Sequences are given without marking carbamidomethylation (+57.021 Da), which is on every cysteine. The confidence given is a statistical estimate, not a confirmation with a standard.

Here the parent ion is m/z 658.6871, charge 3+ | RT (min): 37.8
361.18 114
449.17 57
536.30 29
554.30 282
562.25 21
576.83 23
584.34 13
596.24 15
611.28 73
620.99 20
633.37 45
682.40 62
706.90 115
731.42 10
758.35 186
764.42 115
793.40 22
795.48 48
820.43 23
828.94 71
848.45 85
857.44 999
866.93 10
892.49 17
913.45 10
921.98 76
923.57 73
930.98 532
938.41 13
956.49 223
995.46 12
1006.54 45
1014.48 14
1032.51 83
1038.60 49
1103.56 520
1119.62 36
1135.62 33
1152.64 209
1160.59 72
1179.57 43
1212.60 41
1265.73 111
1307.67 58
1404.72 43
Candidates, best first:
1. IFGEDFLNDKLKPFYK - 0.99
Modified residues: none
Calculated monoisotopic mass: 1973.0299 Da
Precursor mass error: +4.9 ppm
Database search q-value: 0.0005
Ions assigned:
554.30 → y4
682.40 → y5
795.48 → y6
923.57 → y7
1038.60 → y8
1152.64 → y9
576.83 → y9²⁺
1265.73 → y10
633.37 → y10²⁺
706.90 → y11²⁺
764.42 → y12²⁺
828.94 → y13²⁺
857.44 → y14²⁺
930.98 → y15²⁺
562.25 → b5
1179.57 → b10
1135.62 → y9-NH3
820.43 → y13-NH3²⁺
848.45 → y14-H2O²⁺
921.98 → y15-H2O²⁺
449.17 → int FGED

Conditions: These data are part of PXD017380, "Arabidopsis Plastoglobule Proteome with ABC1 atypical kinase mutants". This one is from Arabidopsis thaliana. Conditions of this sample: strain: Col-0; time: 2.5 weeks growth; medium: soil, 16 hour photoperiod. The digestion used trypsin. Recorded on Q Exactive.